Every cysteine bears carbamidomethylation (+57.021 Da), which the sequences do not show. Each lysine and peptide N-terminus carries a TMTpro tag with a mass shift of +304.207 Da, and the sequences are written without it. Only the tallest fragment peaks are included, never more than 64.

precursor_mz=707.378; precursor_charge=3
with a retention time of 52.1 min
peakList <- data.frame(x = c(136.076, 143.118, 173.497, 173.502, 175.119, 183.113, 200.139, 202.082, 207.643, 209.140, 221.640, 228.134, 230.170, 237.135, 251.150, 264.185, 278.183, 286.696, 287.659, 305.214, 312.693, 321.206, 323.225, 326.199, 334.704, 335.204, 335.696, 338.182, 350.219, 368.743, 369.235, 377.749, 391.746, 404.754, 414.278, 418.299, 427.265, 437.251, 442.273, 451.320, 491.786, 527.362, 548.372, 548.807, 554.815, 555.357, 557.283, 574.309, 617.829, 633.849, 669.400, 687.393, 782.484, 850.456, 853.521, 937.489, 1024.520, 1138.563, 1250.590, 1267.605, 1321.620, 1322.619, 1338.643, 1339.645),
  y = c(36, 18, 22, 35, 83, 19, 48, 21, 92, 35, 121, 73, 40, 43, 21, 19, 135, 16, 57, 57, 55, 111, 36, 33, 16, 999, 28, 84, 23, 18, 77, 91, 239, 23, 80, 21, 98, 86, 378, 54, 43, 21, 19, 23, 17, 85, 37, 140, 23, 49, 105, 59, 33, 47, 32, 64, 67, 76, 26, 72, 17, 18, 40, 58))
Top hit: HLNLAENSSYIHVYR [firm, 99%]
Modified residues: only the fixed ones
Elemental formula: C89[13C]7H147N25[15N]2O27
Calculated mass: 2119.1135 Da
Bonds covered: 14 of 14
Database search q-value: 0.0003
Residues the ladder does not order: none
Assignments: 335.204 b3^2, 442.273 b1, 391.746 b4^2, 574.309 y4, 278.183 b2^2, 221.640 b1^2, 669.400 b3, 427.265 b5^2, 437.251 y3, 555.357 b2, 338.182 y2, 175.119 y1, 414.278 a1, 1138.563 y9, 228.134 LN internal, 1267.605 y10, 1024.520 y8, 937.489 y7, 687.393 y5, 1339.645 y11 iso1, 287.659 y4^2, 305.214 intact tag, 200.139 LN-CO internal, 850.456 y6, 491.786 b6^2, 237.135 HV internal, 1338.643 y11, 557.283 y4-NH3, 136.076 imm Y, 209.140 HV-CO internal, 782.484 b4, 326.199 b3-H2O^2, 853.521 b5, 1250.590 y10-NH3, 548.807 b7^2, 350.219 IHV internal, 527.362 a2, 202.082 NS internal, 251.150 IH internal, 1322.619 y11-NH3 iso1, 1321.620 y11-NH3

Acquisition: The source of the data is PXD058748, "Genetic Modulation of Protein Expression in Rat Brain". The sample material stems from Rattus norvegicus. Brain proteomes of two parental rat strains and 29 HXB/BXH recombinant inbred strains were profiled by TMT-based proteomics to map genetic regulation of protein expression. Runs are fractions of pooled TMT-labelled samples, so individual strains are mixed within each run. Digestion enzyme: trypsin. The peptide ions were fragmented by HCD; the mass spectrometer was Orbitrap Fusion.